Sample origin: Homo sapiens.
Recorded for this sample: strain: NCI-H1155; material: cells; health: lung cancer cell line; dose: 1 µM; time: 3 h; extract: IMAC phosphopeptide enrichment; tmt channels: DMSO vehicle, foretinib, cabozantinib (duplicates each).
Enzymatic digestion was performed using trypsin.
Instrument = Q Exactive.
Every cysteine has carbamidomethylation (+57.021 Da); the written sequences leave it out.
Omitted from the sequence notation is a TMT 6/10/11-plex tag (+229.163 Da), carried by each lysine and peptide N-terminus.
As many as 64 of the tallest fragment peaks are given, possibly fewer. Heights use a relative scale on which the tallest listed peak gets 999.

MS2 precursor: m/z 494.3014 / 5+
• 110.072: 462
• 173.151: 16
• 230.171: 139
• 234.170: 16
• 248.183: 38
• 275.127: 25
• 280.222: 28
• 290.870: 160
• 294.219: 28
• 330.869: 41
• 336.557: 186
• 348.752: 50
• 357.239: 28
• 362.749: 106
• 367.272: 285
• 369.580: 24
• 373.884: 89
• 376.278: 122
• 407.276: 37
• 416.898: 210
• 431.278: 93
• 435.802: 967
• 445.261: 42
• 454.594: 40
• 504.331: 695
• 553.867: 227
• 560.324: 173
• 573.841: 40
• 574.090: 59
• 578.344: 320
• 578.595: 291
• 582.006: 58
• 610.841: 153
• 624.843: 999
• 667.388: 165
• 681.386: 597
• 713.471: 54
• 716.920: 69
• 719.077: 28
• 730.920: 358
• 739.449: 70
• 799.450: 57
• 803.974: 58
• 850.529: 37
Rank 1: KHHEEEIVHHKK 0.99
PTMs: only the fixed ones; Calculated monoisotopic mass: 2466.4631 Da; Error: +3.0 ppm; Matched intensity: 81%; Bonds covered: 11 of 11; Protein: ATPase inhibitor, mitochondrial (ATP5IF1, Q9UII2); Residues: 72-83; Taxon: Homo sapiens; Precursor neutral mass: 2466.471 Da; Residues whose order the peaks leave open: none
Peak assignments: 624.843 [b6++] | 435.802 [y3++] | 504.331 [y4++] | 681.386 [b7++] | 110.072 [imm. H] | 730.920 [b8++] | 367.272 [y2++] | 553.867 [y5++] | 416.898 [b6+++] | 336.557 [y4+++] | 560.324 [b5++] | 290.870 [y3+++] | 230.171 [whole tag] | 376.278 [y1+] | 362.749 [b2++] | 431.278 [b3++] | 373.884 [b5+++] | 739.449 [y8++] | 803.974 [y9++] | 582.006 [y10+++] | 799.450 [b9++] | 330.869 [b4+++] | 454.594 [b7+++] | 407.276 [y6+++] | 294.219 [b1++] | 275.127 [int. HH] | 369.580 [y5+++]